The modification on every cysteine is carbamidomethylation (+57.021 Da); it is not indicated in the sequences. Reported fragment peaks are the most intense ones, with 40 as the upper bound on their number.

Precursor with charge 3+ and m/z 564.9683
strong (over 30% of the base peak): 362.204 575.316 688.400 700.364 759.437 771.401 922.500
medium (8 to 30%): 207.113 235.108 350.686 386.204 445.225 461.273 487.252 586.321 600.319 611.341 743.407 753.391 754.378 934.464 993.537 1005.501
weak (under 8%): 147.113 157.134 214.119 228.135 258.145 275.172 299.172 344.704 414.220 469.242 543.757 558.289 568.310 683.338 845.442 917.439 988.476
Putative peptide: KVDGSVNAYAINVSQK (near certain, 99%)
Modifications: none
Calculated monoisotopic mass: 1691.8842 Da
Mass error: -0.7 ppm
Backbone bonds with an ion: 11 of 15
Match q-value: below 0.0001
Residues whose order the peaks leave open: K1-S5
Fragment matches: y1+ = 147.113; internal-AY-CO = 207.113; internal-VN = 214.119; internal-IN = 228.135; internal-AY = 235.108; y2-NH3+ = 258.145; y2+ = 275.172; internal-AIN = 299.172; y6++ = 344.704; b7++ = 350.686; y3+ = 362.204; b8++ = 386.204; y4+ = 461.273; b5-H2O+ = 469.242; b5+ = 487.252; y5-NH3+ = 558.289; b6-H2O+ = 568.310; y5+ = 575.316; b6+ = 586.321; b7-NH3+ = 683.338; y6+ = 688.400; b7+ = 700.364; a8+ = 743.407; b8-H2O+ = 753.391; b8-NH3+ = 754.378; y7+ = 759.437; b8+ = 771.401; b9-NH3+ = 917.439; y8+ = 922.500; b9+ = 934.464; b10-NH3+ = 988.476; y9+ = 993.537; b10+ = 1005.501

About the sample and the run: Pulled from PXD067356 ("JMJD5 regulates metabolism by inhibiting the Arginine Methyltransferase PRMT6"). Species listed for the study: Homo sapiens and Mus musculus. Cleaved with trypsin. Mass spectrometer Orbitrap Fusion Lumos, fragmentation HCD.